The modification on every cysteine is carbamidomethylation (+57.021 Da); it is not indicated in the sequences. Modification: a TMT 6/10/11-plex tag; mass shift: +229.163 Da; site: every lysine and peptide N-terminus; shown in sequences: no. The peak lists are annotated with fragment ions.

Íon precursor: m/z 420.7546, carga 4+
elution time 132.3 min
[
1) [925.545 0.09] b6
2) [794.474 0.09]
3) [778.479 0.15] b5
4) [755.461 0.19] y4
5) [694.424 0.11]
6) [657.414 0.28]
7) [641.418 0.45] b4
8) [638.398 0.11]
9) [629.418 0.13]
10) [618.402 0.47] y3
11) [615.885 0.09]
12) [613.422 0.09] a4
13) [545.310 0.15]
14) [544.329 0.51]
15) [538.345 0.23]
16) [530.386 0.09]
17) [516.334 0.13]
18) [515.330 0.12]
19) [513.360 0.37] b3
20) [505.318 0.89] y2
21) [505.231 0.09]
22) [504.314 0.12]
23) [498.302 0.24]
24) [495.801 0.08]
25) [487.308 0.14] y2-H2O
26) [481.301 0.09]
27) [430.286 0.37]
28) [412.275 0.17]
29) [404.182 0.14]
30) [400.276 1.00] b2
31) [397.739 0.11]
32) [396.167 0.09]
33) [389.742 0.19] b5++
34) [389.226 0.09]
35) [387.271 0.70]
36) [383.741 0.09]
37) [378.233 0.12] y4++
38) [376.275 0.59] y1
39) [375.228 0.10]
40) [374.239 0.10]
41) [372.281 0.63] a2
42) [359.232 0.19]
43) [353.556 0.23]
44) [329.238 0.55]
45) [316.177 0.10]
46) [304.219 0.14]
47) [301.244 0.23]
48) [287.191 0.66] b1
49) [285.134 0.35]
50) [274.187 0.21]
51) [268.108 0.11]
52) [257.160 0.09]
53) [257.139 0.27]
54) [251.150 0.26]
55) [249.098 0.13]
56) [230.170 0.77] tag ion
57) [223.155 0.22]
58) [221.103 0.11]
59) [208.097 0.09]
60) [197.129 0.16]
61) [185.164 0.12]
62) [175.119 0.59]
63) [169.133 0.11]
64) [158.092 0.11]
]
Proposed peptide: GILQHFHIEK (99%)
Mods: only the fixed ones | Elemental formula: C73[13C]8H128N18[15N]2O18 | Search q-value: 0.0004 | Protein match: Chordin-like protein 1 (CHRDL1, Q9BU40) | Residues: 384-393 | Taxon: Homo sapiens | Precursor neutral mass: 1678.989 Da | Order not shown by the fragments: none

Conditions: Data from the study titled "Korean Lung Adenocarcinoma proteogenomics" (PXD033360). Sample source (organism): Homo sapiens. The sample: material: lung tissue; clinical group: never-smoker lung adenocarcinoma without EGFR or ALK alteration; extract: tryptic peptides, high-pH reversed-phase fraction, global proteome; fraction: 22. The peptides result from digestion with trypsin. Acquired on Q Exactive with HCD.